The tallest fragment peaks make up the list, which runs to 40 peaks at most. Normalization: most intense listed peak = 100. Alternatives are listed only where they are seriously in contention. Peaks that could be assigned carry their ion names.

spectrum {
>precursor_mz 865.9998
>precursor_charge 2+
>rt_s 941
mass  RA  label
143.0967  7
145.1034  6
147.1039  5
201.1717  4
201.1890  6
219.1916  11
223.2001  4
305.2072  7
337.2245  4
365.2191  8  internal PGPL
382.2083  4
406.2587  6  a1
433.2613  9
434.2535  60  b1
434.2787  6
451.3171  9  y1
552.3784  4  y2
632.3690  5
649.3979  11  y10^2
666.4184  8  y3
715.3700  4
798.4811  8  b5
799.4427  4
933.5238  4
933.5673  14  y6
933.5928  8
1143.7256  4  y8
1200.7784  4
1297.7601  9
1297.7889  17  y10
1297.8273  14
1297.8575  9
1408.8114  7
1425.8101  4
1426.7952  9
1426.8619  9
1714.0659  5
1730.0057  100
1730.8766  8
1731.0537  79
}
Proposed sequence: [iTRAQ8plex]-EPGPLPGINTK[iTRAQ8plex]
Conf.: 99%
PTMs: an iTRAQ 8-plex tag on the N-terminus and an iTRAQ 8-plex tag on K11; Molecular formula: C64[13C]14H131N19[15N]2O22; Precursor error: -19.5 ppm; Bond coverage: 6 of 10; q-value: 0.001; Residues whose order the peaks leave open: P2-G3, P4-L5, P6-I8

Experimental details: Sample origin: Arachis hypogaea. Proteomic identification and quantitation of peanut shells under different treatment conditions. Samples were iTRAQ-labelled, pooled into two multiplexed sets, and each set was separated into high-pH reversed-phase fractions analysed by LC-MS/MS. Sample conditions: run type: fraction series; material: shell; extract: high-pH reversed-phase peptide fraction; itraq channels: mixed treatment conditions. Digestion of the proteins employed trypsin. Recorded on TripleTOF 5600.